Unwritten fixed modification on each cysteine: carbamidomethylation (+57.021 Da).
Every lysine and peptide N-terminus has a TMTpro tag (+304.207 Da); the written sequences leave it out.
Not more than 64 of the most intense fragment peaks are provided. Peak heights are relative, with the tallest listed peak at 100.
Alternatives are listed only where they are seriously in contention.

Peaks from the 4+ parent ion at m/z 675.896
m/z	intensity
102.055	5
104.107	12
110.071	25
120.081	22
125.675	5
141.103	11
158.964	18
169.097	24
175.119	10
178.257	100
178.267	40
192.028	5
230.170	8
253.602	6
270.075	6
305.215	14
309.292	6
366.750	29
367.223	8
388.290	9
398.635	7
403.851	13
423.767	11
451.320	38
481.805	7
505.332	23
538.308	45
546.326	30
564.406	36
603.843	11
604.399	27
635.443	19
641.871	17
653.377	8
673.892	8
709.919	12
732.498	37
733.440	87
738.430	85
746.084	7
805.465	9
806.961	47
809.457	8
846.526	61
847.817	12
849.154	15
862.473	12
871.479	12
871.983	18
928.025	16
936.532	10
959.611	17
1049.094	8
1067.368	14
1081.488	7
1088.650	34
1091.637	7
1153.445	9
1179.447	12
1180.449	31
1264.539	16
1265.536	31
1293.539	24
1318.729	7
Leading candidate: SLVEIIEHGLVDEQQKVR
Chance of being right: 99%
Modified residues: only the fixed ones; Molecular formula: C107[13C]14H204N28[15N]4O36; Calculated mass: 2699.5467 Da; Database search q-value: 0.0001; Protein match: Splicing factor 3B subunit 1 (Sf3b1, Q99NB9); Organism: Mus musculus; Measured neutral mass: 2699.555 Da
Fragment ions:
102.06 imm(E)
110.07 imm(H)
175.12 y1
305.22 cleaved tag
481.81 y5++
505.33 b2
538.31 y11+++
546.33 y6++
603.84 y7++
604.40 b3
641.87 b9++
653.38 y8++
709.92 y9++
733.44 b4
738.43 y10++
805.47 b12++
806.96 y11++
846.53 b5
862.47 y12-H2O++
871.48 y12++
871.98 y12++ isotope
928.03 y13++
959.61 b6
1049.09 y15++
1088.65 b7
1091.64 y6

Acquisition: Species of origin: Mus musculus. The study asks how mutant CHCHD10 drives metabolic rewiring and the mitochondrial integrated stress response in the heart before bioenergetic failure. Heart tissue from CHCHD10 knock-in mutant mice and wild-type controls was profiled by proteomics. Digestion protease: trypsin. Precursors were fragmented using HCD; instrument: Orbitrap Fusion Lumos.